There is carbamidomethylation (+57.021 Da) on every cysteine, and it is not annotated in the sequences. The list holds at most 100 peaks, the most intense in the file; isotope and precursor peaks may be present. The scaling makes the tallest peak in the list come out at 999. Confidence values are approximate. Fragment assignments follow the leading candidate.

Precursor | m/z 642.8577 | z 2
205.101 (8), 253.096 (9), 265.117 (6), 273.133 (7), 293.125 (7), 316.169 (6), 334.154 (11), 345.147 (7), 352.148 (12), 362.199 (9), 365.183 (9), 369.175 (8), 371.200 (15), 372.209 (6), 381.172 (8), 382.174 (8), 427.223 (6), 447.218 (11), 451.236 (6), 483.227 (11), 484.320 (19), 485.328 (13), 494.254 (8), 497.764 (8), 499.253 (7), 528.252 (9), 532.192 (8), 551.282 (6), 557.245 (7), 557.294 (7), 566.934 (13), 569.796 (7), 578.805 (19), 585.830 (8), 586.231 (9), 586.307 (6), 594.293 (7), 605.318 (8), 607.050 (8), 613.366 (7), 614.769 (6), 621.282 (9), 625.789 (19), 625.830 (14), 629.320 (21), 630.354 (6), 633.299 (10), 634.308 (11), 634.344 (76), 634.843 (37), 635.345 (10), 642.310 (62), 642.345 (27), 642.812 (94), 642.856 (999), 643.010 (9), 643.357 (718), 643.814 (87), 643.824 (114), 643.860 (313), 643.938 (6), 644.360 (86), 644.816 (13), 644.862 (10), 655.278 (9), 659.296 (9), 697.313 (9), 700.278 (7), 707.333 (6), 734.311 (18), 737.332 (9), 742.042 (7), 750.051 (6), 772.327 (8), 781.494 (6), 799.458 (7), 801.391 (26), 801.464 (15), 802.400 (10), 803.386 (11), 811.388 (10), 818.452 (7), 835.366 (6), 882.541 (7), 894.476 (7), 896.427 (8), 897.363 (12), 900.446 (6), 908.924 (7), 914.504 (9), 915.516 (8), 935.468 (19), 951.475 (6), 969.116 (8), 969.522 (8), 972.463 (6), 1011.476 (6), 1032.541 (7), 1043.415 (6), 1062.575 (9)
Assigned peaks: y4 at 484.320, y5 +E at 613.366, y8 +MIG at 914.504, b3 +RVD at 371.200, b7 at 801.391, b9^2+ +PV at 499.253, parent-NH3^2+ at 634.344, parent^2+ at 642.856, y4 isotope at 485.328, parent-NH3^2+ isotope at 634.843, parent-NH3^2+ 2nd isotope at 635.345, parent^2+ isotope at 643.357, parent^2+ 2nd isotope at 643.860, parent^2+ 3rd isotope at 644.360, b7 isotope at 802.400
Suggested sequence: RVDMIGEPVLR
Confidence in the match: probable, 90%
Molecular formula: C55H97N17O16S | Calculated monoisotopic mass: 1283.7020 Da | Matched intensity: 68% | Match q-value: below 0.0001 | Observed mass: 1283.701 Da

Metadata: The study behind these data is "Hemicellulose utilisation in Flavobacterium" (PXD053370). The sample analysed here came from Flavobacterium sp. F52. Sample conditions: strain: DSM2064 (UW101); material: whole cells; medium: minimal A medium with xyloglucan. Enzymatic digestion was performed using trypsin. The instrument in this experiment was Orbitrap Fusion.